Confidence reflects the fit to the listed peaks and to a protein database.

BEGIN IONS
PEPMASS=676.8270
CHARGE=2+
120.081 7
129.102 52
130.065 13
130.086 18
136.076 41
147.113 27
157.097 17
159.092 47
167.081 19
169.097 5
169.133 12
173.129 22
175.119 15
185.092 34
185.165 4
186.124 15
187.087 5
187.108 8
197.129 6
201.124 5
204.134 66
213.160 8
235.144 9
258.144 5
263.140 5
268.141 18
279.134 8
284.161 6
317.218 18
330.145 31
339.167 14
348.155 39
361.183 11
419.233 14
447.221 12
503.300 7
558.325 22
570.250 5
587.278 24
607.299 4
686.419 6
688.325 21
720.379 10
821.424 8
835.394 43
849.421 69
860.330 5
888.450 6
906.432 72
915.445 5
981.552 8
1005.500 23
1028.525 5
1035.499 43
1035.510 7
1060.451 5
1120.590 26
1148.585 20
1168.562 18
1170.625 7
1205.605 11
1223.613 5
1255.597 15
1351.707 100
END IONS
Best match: PSYVAFTPEGER
Conf.: 0.99
Lower-ranked matches: nothing close
Chemical formula: C61H89N15O20
Calculated mass: 1351.6408 Da
Precursor error: -1.0 ppm
Matched intensity: 36%
Termini: one end was not made by the enzyme
Order not fixed by the main ion series: P8-E9, G10-E11
Identified fragments: 175.119 -> y1, 361.183 -> y3, 587.278 -> y5, 688.325 -> y6, 835.394 -> y7, 906.432 -> y8, 1005.500 -> y9, 1168.562 -> y10, 1255.597 -> y11, 185.092 -> b2, 348.155 -> b3, 447.221 -> b4, 570.250 -> y5-NH3, 167.081 -> b2-H2O, 330.145 -> b3-H2O, 157.097 -> a2, 120.081 -> imm. F, 136.076 -> imm. Y

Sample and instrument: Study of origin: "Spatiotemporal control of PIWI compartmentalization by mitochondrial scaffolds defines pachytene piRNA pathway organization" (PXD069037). The biological material was derived from Mus musculus. Experimental condition: material: testis; genotype: wild type; time: adult; extract: immunoprecipitate. Enzyme: trypsin. The instrument was Q Exactive. Fragment peaks have been charge-reduced to 1+ wherever their charge could be determined.